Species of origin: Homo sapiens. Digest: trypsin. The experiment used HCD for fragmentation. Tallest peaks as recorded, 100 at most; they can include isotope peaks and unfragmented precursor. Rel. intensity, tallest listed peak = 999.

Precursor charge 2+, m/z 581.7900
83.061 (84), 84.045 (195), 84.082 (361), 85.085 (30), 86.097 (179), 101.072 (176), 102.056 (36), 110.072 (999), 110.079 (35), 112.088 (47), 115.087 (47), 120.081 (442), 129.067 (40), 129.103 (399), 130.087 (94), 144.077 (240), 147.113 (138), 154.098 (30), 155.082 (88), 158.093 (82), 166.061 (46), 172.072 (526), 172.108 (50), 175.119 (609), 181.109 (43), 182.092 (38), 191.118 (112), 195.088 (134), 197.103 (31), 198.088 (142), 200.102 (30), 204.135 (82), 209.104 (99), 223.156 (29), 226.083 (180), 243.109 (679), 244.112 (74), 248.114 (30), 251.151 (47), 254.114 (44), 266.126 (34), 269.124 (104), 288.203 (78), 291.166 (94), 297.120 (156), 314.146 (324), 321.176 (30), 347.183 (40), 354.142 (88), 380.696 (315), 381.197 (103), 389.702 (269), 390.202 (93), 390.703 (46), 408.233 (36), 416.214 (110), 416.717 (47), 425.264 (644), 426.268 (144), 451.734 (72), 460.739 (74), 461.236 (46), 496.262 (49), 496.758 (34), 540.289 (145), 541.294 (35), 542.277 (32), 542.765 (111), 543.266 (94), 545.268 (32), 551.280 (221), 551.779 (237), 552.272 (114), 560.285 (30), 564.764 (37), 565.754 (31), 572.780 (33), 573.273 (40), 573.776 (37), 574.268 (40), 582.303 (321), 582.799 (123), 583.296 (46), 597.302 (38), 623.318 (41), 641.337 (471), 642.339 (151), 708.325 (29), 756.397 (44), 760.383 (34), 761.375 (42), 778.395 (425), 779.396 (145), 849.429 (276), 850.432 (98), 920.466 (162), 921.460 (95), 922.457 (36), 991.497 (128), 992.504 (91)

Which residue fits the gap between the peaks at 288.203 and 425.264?
Delta = 137.061; match: histidine (H) (residue mass 137.059).

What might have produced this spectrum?
(carb)-QAAAHTDHLR
Match confidence: firm, 99%

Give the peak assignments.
[(84.045, "imm Q-NH3"), (86.097, "imm L/I"), (101.072, "imm Q"), (110.072, "imm H"), (112.088, "imm R-NH3"), (144.077, "a1+"), (158.093, "y1-NH3+"), (172.072, "b1+"), (175.119, "y1+"), (181.109, "internal AH-CO"), (209.104, "internal AH"), (223.156, "internal HL-CO"), (226.083, "b2-NH3+"), (243.109, "b2+"), (244.112, "b2+ iso1"), (251.151, "internal HL"), (288.203, "y2+"), (297.120, "b3-NH3+"), (314.146, "b3+"), (321.176, "y5++"), (354.142, "internal HTD"), (380.696, "y6-H2O++"), (381.197, "y6-H2O++ iso1"), (389.702, "y6++"), (390.202, "y6++ iso1"), (390.703, "y6++ iso2"), (408.233, "y3-NH3+"), (416.214, "y7-H2O++"), (416.717, "y7-H2O++ iso1"), (425.264, "y3+"), (426.268, "y3+ iso1"), (451.734, "y8-H2O++"), (460.739, "y8++"), (461.236, "y8++ iso1"), (496.262, "y9++"), (540.289, "y4+"), (541.294, "y4+ iso1"), (572.780, "prec-H2O++"), (573.273, "prec-NH3++"), (573.776, "prec-NH3++ iso1"), (641.337, "y5+"), (642.339, "y5+ iso1"), (760.383, "y6-H2O+"), (761.375, "y6-NH3+"), (778.395, "y6+"), (779.396, "y6+ iso1"), (849.429, "y7+"), (850.432, "y7+ iso1"), (920.466, "y8+")]

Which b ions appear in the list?
b1, b2 and b3.

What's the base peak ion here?
The peak at m/z 110.072 is the ion imm H, which here means the immonium ion of histidine.

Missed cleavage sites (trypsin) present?
Count: 0.

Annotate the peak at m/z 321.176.
The ion observed at m/z 321.176 is y5++. It represents the last 5 residues (TDHLR), charge 2+.